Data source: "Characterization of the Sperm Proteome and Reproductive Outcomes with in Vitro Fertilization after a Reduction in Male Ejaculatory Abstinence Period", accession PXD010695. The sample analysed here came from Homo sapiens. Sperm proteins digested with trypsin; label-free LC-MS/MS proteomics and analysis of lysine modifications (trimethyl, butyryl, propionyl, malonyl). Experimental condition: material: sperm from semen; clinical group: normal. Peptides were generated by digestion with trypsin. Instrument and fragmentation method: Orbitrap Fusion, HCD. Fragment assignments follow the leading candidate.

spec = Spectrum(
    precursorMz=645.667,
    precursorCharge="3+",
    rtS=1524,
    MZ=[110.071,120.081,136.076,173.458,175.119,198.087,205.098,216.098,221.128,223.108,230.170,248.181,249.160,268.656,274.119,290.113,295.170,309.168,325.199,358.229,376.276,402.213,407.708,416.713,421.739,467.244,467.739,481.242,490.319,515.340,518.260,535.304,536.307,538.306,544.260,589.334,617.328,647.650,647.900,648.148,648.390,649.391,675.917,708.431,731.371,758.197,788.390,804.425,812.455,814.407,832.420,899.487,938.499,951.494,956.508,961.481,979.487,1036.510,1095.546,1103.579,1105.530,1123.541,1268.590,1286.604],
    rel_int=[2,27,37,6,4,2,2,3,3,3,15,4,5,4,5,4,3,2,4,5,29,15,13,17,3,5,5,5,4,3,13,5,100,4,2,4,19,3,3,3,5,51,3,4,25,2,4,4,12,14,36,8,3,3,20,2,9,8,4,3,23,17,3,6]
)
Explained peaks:
mz,ion
120.081,imm F
136.076,imm Y
198.087,internal NT-18
205.098,internal FG
216.098,internal NT
230.170,tag ion
268.656,y2(2+)
325.199,y3(2+)
358.229,b1
376.276,y1
518.260,b2
536.307,y2
589.334,a3
617.328,b3
649.391,y3
731.371,b4
804.425,a5
812.455,y4
814.407,b5-18
832.420,b5
899.487,y5
938.499,y6-18
951.494,a6
956.508,y6
961.481,b6-18
979.487,b6
1036.510,b7
1095.546,a8
1103.579,y7
1105.530,b8-18
1123.541,b8
1268.590,b9-18
1286.604,b9
Possible sequences:
- (+229.16)-QC(+57.02)VNTFGSYIC(+57.02)K(+229.16) (0.99)
Mods: a TMT 6/10/11-plex tag on the N-terminus, carbamidomethylation on C2, carbamidomethylation on C11 and a TMT 6/10/11-plex tag on K12 | Intensity explained: 78% | Backbone bonds with an ion: 11 of 11 | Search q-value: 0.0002 | Neutral mass: 1933.979 Da